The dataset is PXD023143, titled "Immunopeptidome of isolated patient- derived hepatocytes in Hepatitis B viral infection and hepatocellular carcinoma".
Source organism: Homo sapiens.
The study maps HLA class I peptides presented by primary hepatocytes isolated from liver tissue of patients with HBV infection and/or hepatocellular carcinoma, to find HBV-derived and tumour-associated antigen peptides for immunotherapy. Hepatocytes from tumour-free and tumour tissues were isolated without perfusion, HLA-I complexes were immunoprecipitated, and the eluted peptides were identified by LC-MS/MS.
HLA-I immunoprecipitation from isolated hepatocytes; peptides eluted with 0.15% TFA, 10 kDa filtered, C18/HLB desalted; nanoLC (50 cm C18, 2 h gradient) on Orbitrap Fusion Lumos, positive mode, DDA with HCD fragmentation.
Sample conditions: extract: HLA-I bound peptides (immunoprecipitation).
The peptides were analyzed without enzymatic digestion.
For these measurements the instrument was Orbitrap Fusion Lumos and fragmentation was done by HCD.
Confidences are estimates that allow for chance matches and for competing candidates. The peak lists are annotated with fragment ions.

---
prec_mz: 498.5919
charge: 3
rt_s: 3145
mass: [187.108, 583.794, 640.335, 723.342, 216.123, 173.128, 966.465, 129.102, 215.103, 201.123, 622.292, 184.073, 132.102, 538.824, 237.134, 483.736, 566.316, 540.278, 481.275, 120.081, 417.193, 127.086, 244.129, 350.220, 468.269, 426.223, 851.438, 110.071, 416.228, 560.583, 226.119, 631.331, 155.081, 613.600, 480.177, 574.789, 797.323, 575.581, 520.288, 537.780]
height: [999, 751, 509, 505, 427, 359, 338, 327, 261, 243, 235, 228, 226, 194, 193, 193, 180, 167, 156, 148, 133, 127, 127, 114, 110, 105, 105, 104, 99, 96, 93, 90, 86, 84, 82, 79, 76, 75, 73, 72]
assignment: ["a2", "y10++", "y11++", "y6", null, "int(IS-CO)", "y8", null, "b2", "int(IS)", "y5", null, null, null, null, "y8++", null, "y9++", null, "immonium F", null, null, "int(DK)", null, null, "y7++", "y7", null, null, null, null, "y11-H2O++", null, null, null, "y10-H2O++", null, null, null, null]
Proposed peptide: DVISIDKTGENFR
Probability: 99%
Share of listed intensity explained: 61%
Bonds covered: 7 of 12
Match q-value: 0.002
Taxon: Homo sapiens
Order not shown by the fragments: D1-V2, G9-R13